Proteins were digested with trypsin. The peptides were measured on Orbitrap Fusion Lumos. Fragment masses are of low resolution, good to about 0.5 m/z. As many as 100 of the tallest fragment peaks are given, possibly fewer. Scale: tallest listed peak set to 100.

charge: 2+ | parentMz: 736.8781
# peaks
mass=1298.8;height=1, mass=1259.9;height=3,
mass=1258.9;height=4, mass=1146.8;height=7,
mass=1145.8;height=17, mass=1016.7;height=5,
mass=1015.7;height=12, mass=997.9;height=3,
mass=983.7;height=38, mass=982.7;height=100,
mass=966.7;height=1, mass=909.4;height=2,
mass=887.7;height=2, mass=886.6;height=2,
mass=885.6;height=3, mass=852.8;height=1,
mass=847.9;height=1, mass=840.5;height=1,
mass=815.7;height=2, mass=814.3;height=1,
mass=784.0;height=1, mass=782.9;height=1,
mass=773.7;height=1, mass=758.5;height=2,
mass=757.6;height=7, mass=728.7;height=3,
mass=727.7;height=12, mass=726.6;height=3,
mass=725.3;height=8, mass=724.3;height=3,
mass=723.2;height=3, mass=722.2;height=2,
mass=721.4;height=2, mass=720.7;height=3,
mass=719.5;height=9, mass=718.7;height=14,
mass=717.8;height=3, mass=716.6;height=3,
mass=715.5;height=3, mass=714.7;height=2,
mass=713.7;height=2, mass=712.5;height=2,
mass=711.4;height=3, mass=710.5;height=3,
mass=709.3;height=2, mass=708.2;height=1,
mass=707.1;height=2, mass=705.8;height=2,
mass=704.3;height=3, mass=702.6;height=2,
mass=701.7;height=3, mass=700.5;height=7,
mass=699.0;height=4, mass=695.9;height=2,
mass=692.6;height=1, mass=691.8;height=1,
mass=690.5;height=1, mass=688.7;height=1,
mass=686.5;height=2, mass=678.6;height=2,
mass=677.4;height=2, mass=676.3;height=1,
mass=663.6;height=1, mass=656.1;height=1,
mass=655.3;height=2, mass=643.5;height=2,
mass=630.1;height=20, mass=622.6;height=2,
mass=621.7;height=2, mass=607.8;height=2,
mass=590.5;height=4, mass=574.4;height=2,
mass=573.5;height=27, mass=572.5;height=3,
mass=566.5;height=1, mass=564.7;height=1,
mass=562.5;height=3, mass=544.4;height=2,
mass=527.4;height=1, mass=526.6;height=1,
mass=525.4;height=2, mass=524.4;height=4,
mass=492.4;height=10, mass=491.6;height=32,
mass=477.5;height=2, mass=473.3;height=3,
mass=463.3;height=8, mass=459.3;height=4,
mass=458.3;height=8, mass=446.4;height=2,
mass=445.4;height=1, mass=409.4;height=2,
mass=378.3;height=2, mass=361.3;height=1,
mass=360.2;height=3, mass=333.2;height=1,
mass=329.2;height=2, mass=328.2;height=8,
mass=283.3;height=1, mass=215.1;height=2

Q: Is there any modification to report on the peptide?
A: No, there is none to report.

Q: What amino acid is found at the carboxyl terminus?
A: Arginine (R).

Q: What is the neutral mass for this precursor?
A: 1471.742 Da, found by subtracting 1.00728 from the m/z and multiplying the difference by 2.

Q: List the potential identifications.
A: TILYPQGGGQPADR
Confidence: 99%

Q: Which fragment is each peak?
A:
| m/z | ion |
|---|---|
| 328.2 | b3 |
| 458.3 | y4 |
| 463.3 | a4 |
| 473.3 | b4-18 |
| 491.6 | b4 |
| 573.5 | y11(2+) |
| 630.1 | y12(2+) |
| 700.5 | y7 |
| 701.7 | y7+i |
| 716.6 | b6 |
| 727.7 | precursor-18(2+) |
| 757.6 | y8 |
| 758.5 | y8+i |
| 885.6 | y9 |
| 886.6 | y9+i |
| 982.7 | y10 |
| 983.7 | y10+i |
| 1015.7 | b10 |
| 1016.7 | b10+i |
| 1145.8 | y11 |
| 1146.8 | y11+i |
| 1258.9 | y12 |
| 1259.9 | y12+i |

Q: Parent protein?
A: Alanyl-transfer RNA synthetases family profile domain-containing protein (SELMODRAFT_428080, D8T1N4), residues 47 to 60; number of other genes with the same peptide: 1.

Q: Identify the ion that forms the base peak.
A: That peak, m/z 982.7, is y10: the last 10 residues (PQGGGQPADR), charge 1+.

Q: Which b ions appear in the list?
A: b3, b4, b6 and b10.

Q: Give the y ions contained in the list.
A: y4, y7, y8, y9, y10, y11 and y12.